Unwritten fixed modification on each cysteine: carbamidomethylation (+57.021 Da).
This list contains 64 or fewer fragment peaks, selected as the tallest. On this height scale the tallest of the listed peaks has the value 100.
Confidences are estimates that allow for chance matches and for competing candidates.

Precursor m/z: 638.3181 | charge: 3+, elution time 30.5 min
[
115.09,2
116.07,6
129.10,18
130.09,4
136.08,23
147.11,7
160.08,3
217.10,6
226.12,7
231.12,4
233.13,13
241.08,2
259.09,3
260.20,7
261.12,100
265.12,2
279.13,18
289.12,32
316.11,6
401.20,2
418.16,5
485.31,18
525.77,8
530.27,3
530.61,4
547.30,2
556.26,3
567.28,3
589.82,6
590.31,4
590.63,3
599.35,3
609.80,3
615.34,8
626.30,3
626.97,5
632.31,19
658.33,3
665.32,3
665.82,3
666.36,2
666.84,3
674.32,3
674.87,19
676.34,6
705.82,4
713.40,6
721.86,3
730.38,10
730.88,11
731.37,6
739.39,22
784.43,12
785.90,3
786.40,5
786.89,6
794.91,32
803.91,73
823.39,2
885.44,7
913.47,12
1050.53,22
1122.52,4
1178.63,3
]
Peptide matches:
1. (+42.01)-TYEEGLKHEANNPQLK (near certain, 99%)
Calculated mass: 1911.9327 Da
Intensity explained: 66%
Order not shown by the fragments: G5-L6, A10-N11, P13-Q14
Identified fragments:
  116.07 a1
  129.10 y1-H2O
  130.09 y1-NH3
  136.08 Imm-Y
  147.11 y1
  226.12 PQ internal
  241.08 EE-H2O internal
  259.09 EE internal
  260.20 y2
  279.13 a2
  289.12 b2-H2O
  316.11 EEG internal
  418.16 b3-H2O
  485.31 y4
  525.77 y9 2+
  556.26 b9-H2O 2+
  589.82 y10 2+
  590.63 y15 3+
  599.35 y5
  632.31 precursor-H2O 3+
  666.36 y12-NH3 2+
  674.87 y12 2+
  705.82 b12-H2O 2+
  730.38 y13-H2O 2+
  730.88 y13-NH3 2+
  739.39 y13 2+
  784.43 y7
  794.91 y14-H2O 2+
  803.91 y14 2+
  885.44 y15 2+
  913.47 y8
  1050.53 y9
  1178.63 y10

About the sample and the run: The sample derives from Homo sapiens. Proteolytic enzyme: trypsin. Ions fragmented via HCD.